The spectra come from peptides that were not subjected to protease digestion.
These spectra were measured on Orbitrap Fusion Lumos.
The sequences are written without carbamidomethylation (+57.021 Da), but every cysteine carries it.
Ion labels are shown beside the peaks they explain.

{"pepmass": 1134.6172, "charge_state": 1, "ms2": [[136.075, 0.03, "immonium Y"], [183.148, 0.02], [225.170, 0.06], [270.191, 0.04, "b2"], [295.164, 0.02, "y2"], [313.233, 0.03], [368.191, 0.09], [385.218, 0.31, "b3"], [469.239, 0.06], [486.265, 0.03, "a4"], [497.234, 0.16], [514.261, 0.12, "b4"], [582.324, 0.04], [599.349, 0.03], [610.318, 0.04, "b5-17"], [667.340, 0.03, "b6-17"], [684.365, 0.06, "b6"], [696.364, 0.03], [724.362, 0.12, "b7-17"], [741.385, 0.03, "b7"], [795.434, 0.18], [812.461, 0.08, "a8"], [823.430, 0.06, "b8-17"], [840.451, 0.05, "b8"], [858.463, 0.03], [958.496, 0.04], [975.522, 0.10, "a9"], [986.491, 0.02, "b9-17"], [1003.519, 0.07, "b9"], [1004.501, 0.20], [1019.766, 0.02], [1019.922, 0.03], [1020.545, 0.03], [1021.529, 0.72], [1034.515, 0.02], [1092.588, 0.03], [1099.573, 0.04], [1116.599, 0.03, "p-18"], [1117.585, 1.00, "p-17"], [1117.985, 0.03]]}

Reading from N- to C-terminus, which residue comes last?
Leucine or isoleucine, L/I.

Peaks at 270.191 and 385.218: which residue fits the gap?
The interval measures 115.027 and matches aspartate (D), residue mass 115.027.

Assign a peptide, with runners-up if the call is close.
1) RLDELGGVYL (prob. 0.99)